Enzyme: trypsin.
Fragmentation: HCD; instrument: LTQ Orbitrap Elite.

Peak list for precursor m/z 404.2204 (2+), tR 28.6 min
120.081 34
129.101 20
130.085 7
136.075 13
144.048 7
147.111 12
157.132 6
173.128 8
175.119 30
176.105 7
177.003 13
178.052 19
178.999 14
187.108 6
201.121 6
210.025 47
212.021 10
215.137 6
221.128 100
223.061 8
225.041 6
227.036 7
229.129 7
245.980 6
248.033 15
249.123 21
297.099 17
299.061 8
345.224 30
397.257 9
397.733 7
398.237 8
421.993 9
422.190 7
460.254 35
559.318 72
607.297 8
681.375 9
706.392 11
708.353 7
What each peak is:
175.119,y1
345.224,y3
460.254,y4
559.318,y5
706.392,y6
249.123,b2
229.129,y2-NH3
221.128,a2
120.081,Imm-F
First choice: TFVDVAR
Assignment confidence: 98%
Lower-ranked matches: n/a
Modifications: none | Share of listed intensity explained: 51% | Bond coverage: 5 of 6 | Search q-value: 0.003 | Precursor neutral mass: 806.426 Da